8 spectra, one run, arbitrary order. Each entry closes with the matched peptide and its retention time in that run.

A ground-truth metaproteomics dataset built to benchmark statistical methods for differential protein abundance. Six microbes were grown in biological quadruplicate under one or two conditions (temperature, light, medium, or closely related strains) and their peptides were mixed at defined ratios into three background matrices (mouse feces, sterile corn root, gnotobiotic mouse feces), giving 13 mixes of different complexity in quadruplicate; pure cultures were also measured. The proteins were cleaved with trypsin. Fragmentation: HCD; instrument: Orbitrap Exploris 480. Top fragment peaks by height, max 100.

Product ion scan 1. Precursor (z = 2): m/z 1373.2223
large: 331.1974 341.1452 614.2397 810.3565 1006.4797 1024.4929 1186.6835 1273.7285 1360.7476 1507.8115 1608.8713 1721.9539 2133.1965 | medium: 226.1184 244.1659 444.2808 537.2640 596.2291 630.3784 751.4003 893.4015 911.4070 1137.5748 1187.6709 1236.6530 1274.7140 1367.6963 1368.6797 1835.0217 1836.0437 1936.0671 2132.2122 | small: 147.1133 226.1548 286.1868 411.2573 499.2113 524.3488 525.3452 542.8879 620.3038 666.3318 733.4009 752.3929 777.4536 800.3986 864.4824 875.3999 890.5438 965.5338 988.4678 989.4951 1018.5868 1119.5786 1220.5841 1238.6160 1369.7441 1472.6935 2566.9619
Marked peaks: 147.1133 = y1 | 244.1659 = y2 | 331.1974 = y3 | 444.2808 = y4 | 630.3784 = y6 | 777.4536 = y7 | 890.5438 = y8 | 1018.5868 = y9 | 1186.6835 = y11 | 1273.7285 = y12 | 1360.7476 = y13 | 1507.8115 = y14 | 1608.8713 = y15 | 1721.9539 = y16 | 1835.0217 = y17 | 1936.0671 = y18 | 2132.2122 = y20 | 1236.6530 = y23++ | 499.2113 = b5 | 614.2397 = b6 | 810.3565 = b8 | 911.4070 = b9 | 1024.4929 = b10 | 1137.5748 = b11 | 1238.6160 = b12 | 226.1548 = y2-H2O | 525.3452 = y5-H2O | 596.2291 = b6-H2O | 893.4015 = b9-H2O | 1006.4797 = b10-H2O | 1119.5786 = b11-H2O | 1367.6963 = b13-H2O | 1368.6797 = b13-NH3 | 226.1184 = int(PQ) | 341.1452 = int(PQD) | 411.2573 = int(PVTI) | 537.2640 = int(PQDPV)
Best match: SGEPQDPVTILTFSSPAQLFSVISPK, probability 0.99
Eluted at 131.1 min

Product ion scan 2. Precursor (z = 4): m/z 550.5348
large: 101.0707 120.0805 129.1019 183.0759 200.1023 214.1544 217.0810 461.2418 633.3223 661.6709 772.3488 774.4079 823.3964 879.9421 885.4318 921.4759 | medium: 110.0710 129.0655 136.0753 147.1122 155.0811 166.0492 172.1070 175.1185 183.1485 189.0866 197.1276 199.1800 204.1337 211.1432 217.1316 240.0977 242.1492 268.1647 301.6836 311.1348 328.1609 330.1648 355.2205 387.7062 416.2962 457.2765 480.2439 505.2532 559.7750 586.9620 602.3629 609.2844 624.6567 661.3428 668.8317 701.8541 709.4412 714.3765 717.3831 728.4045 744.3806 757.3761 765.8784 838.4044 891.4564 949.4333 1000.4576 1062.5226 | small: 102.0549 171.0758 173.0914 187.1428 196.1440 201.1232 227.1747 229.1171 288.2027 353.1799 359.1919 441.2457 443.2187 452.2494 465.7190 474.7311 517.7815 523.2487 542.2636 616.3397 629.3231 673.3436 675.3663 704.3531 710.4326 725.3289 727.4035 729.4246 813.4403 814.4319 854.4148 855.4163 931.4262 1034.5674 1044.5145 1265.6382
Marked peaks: 175.1185 = y1 | 288.2027 = y2 | 416.2962 = y3 | 602.3629 = y5 | 301.6836 = y5++ | 717.3831 = y6 | 359.1919 = y6++ | 774.4079 = y7 | 387.7062 = y7++ | 921.4759 = y8 | 461.2418 = y8++ | 1034.5674 = y9 | 517.7815 = y9++ | 1265.6382 = y12 | 633.3223 = y12++ | 701.8541 = y13++ | 765.8784 = y14++ | 823.3964 = y15++ | 879.9421 = y16++ | 586.9620 = y16+++ | 624.6567 = y17+++ | 200.1023 = b2 | 328.1609 = b3 | 441.2457 = b4 | 757.3761 = y7-NH3 | 183.0759 = b2-NH3 | 311.1348 = b3-NH3 | 704.3531 = b13-H2O++ | 172.1070 = a2 | 199.1800 = int(II-CO) | 201.1232 = int(SL) | 214.1544 = int(QI-CO) | 227.1747 = int(II) | 229.1171 = int(ID) | 242.1492 = int(QI) | 101.0707 = imm. Q | 102.0549 = imm. E | 110.0710 = imm. H | 120.0805 = imm. F
Best match: AQQIIDQHGSSLFGDGEKLR, probability 0.99
Likely also present: TDIYEFEGK, 2+, precursor 551.26. Ions: 147.1122 = y1 | 204.1337 = y2 | 217.0810 = b2 | 330.1648 = b3 | 480.2439 = y4 | 609.2844 = y5 | 772.3488 = y6 | 885.4318 = y7 | 1000.4576 = y8
Eluted at 69.9 min

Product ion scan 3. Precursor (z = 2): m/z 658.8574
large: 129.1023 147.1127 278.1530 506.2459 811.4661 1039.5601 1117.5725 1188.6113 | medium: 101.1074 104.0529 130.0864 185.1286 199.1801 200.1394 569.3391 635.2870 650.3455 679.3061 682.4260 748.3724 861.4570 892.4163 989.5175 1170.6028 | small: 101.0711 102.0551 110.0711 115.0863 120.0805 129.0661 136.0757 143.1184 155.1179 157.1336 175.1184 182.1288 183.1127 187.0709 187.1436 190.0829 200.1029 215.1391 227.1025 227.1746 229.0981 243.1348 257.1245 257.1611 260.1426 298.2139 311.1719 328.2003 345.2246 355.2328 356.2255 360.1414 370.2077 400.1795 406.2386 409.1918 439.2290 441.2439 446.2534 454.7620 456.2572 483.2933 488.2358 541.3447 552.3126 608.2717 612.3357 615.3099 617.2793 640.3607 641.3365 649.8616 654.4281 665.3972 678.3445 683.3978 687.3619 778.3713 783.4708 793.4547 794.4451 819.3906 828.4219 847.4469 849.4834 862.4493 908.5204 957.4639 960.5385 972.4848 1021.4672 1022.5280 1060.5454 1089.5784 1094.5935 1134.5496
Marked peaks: 147.1127 = y1 | 278.1530 = y2 | 409.1918 = y3 | 506.2459 = y4 | 635.2870 = y5 | 748.3724 = y6 | 861.4570 = y7 | 989.5175 = y8 | 1060.5454 = y9 | 1117.5725 = y10 | 1188.6113 = y11 | 200.1394 = b2 | 257.1611 = b3 | 328.2003 = b4 | 456.2572 = b5 | 569.3391 = b6 | 682.4260 = b7 | 811.4661 = b8 | 406.2386 = b8++ | 908.5204 = b9 | 454.7620 = b9++ | 1039.5601 = b10 | 1170.6028 = b11 | 129.1023 = y1-H2O | 130.0864 = y1-NH3 | 260.1426 = y2-H2O | 488.2358 = y4-H2O | 617.2793 = y5-H2O | 972.4848 = y8-NH3 | 182.1288 = b2-H2O | 183.1127 = b2-NH3 | 311.1719 = b4-NH3 | 439.2290 = b5-NH3 | 552.3126 = b6-NH3 | 665.3972 = b7-NH3 | 793.4547 = b8-H2O | 794.4451 = b8-NH3 | 446.2534 = b9-NH3++ | 1022.5280 = b10-NH3 | 101.1074 = a1 | 541.3447 = a6 | 654.4281 = a7 | 783.4708 = a8 | 650.3455 = precursor-NH3++ | 129.0661 = int(AG) | 199.1801 = int(LL-CO) | 200.1029 = int(AQ) | 215.1391 = int(LE-CO) | 227.1025 = int(EP) | 227.1746 = int(LL) | 229.0981 = int(PM) | 243.1348 = int(LE) | 257.1245 = int(GAQ) | 355.2328 = int(QLL) | 360.1414 = int(PMM) | 370.2077 = int(GAQL) | 101.0711 = imm. Q | 102.0551 = imm. E | 104.0529 = imm. M
Best match: KAGAQLLEPMMK, probability 0.99
Likely also present: ALLENVAGEM(+15.99)GAK, 2+, precursor 659.84. Ions: 185.1286 = b2 | 298.2139 = b3 | 608.2717 = y6 | 679.3061 = y7 | 778.3713 = y8 | 892.4163 = y9 | 1021.4672 = y10 | 1134.5496 = y11
Eluted at 63.0 min

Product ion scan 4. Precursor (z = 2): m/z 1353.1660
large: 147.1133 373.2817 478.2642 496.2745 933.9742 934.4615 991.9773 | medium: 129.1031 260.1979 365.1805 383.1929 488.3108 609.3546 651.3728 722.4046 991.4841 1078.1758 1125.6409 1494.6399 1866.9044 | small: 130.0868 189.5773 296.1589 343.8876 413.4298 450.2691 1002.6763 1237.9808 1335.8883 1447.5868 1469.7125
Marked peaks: 147.1133 = y1 | 260.1979 = y2 | 373.2817 = y3 | 488.3108 = y4 | 651.3728 = y5 | 722.4046 = y6 | 1866.9044 = y16 | 933.9742 = y16++ | 991.4841 = y17++ | 296.1589 = b3 | 383.1929 = b4 | 496.2745 = b5 | 609.3546 = b6 | 129.1031 = y1-H2O | 130.0868 = y1-NH3 | 365.1805 = b4-H2O | 478.2642 = b5-H2O
Best match: (-17.03)-QLASILDDPEATDNDRFVAYDLLK, probability 0.99
Eluted at 126.7 min

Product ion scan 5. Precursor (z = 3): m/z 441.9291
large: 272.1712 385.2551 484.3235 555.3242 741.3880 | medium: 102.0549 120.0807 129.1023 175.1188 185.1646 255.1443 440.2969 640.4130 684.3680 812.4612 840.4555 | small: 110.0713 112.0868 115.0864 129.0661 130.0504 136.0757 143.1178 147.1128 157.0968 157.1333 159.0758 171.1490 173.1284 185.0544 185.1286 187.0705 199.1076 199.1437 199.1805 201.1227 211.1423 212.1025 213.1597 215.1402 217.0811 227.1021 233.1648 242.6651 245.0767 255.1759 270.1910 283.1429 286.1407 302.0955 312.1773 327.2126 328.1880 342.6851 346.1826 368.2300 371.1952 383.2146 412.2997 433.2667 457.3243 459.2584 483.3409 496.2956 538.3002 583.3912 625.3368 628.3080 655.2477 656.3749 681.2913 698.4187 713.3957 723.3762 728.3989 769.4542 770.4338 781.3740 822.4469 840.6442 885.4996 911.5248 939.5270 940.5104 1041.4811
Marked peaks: 175.1188 = y1 | 272.1712 = y2 | 385.2551 = y3 | 484.3235 = y4 | 242.6651 = y4++ | 583.3912 = y5 | 640.4130 = y6 | 769.4542 = y7 | 270.1910 = b2 | 327.2126 = b3 | 440.2969 = b4 | 555.3242 = b5 | 684.3680 = b6 | 342.6851 = b6++ | 741.3880 = b7 | 371.1952 = b7++ | 840.4555 = b8 | 939.5270 = b9 | 255.1443 = y2-NH3 | 368.2300 = y3-NH3 | 538.3002 = b5-NH3 | 723.3762 = b7-H2O | 822.4469 = b8-H2O | 412.2997 = a4 | 656.3749 = a6 | 713.3957 = a7 | 812.4612 = a8 | 911.5248 = a9 | 129.1023 = int(GV-CO) | 157.0968 = int(GV) | 159.0758 = int(EG-CO) | 171.1490 = int(VV-CO) | 185.1646 = int(VL-CO) | 187.0705 = int(EG) | 199.1437 = int(VV) | 211.1423 = int(LP) | 213.1597 = int(VL) | 217.0811 = int(DE-CO) | 245.0767 = int(DE) | 286.1407 = int(GID) | 302.0955 = int(DEG) | 102.0549 = imm. E | 112.0868 = imm. R-NH3
Best match: RLGIDEGVVLPR, probability 0.99
Eluted at 76.6 min

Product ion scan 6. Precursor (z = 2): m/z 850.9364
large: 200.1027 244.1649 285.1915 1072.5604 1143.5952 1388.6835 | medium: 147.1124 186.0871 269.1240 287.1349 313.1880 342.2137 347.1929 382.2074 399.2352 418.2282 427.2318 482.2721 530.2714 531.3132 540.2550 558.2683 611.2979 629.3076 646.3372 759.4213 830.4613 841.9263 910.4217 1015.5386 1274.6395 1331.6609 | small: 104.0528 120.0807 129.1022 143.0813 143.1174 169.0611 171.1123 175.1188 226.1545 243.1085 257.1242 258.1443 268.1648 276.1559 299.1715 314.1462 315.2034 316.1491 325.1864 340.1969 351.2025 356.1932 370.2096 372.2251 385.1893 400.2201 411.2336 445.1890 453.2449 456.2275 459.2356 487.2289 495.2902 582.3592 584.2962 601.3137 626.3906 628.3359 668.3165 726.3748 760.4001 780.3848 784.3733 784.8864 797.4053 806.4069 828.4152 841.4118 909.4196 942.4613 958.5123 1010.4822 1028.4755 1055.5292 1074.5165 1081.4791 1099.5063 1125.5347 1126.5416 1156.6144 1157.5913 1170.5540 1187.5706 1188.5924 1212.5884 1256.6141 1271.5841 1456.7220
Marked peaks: 147.1124 = y1 | 276.1559 = y2 | 347.1929 = y3 | 418.2282 = y4 | 531.3132 = y5 | 646.3372 = y6 | 759.4213 = y7 | 830.4613 = y8 | 958.5123 = y9 | 1015.5386 = y10 | 1072.5604 = y11 | 1143.5952 = y12 | 1274.6395 = y13 | 1331.6609 = y14 | 1388.6835 = y15 | 143.0813 = b2 | 200.1027 = b3 | 313.1880 = b4 | 370.2096 = b5 | 427.2318 = b6 | 558.2683 = b7 | 629.3076 = b8 | 1055.5292 = b13 | 1170.5540 = b14 | 129.1022 = y1-H2O | 258.1443 = y2-H2O | 400.2201 = y4-H2O | 628.3359 = y6-H2O | 1256.6141 = y13-H2O | 806.4069 = y18-H2O++ | 540.2550 = b7-H2O | 611.2979 = b8-H2O | 668.3165 = b9-H2O | 285.1915 = a4 | 342.2137 = a5 | 399.2352 = a6 | 530.2714 = a7 | 601.3137 = a8 | 841.9263 = precursor-H2O++ | 143.1174 = int(GL-CO) | 171.1123 = int(GL) | 186.0871 = int(GQ) | 243.1085 = int(GGQ) | 257.1242 = int(GQA) | 299.1715 = int(AGLG) | 314.1462 = int(AGGQ) | 104.0528 = imm. M
Best match: AAGLGGMAGGQALDLAAEK, probability 0.99
Eluted at 89.5 min

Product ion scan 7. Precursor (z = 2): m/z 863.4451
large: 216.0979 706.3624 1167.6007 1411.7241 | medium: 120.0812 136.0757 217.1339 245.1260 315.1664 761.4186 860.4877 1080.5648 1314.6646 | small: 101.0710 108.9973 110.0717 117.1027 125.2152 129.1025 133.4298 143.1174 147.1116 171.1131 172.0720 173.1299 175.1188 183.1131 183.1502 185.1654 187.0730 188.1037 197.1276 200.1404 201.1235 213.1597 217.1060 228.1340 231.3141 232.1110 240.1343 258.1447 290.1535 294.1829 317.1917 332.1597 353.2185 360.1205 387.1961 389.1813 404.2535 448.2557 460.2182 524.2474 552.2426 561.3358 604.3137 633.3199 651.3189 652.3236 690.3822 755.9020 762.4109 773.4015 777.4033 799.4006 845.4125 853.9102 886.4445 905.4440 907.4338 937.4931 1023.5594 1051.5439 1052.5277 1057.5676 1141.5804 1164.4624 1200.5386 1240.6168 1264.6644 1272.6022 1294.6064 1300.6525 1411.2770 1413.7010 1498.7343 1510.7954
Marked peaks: 175.1188 = y1 | 448.2557 = y4 | 561.3358 = y5 | 690.3822 = y6 | 761.4186 = y7 | 860.4877 = y8 | 1023.5594 = y9 | 1080.5648 = y10 | 1167.6007 = y11 | 1314.6646 = y12 | 1411.7241 = y13 | 706.3624 = y13++ | 1510.7954 = y14 | 755.9020 = y14++ | 216.0979 = b2 | 315.1664 = b3 | 188.1037 = a2 | 143.1174 = int(VA-CO) | 171.1131 = int(VA) | 197.1276 = int(VP) | 332.1597 = int(PFS) | 389.1813 = int(PFSG) | 552.2426 = int(PFSGY) | 651.3189 = int(PFSGYV) | 120.0812 = imm. F | 136.0757 = imm. Y
Best match: TNVPFSGYVAELTATR, probability 0.99
Eluted at 113.2 min

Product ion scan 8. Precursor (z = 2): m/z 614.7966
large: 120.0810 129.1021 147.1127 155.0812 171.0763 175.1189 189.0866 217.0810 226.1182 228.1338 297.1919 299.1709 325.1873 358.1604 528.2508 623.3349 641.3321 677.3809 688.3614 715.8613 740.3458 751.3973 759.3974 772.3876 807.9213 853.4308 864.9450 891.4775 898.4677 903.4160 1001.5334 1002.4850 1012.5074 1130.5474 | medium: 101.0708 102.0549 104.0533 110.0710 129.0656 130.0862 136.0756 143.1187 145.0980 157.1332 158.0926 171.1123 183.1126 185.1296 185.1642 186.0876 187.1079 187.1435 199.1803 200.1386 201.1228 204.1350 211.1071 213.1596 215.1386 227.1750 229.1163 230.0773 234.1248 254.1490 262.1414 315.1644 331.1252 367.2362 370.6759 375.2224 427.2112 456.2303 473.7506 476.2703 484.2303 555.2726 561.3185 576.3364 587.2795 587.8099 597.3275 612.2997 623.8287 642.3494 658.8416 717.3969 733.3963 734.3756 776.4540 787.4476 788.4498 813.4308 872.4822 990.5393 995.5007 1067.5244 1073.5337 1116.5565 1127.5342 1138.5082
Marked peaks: 147.1127 = y1 | 262.1414 = y2 | 375.2224 = y3 | 476.2703 = y4 | 623.3349 = y5 | 751.3973 = y6 | 898.4677 = y7 | 1012.5074 = y8 | 1127.5342 = y9 | 217.0810 = b2 | 331.1252 = b3 | 129.1021 = y1-H2O | 130.0862 = y1-NH3 | 734.3756 = y6-NH3 | 189.0866 = a2 | 101.0708 = imm. Q | 120.0810 = imm. F
Best match: TDNFQFTLDK, probability 0.99
Likely also present: AGHFAAGQLVDVTGTTIGK, 3+, precursor 614.99. Ions: 129.0656 = b2 | 204.1350 = y2 | 484.2303 = b5 | 576.3364 = y6 | 677.3809 = y7 | 740.3458 = b8 | 776.4540 = y8 | 853.4308 = b9 | 891.4775 = y9 | 990.5393 = y10 | 1067.5244 = b11
Eluted at 82.4 min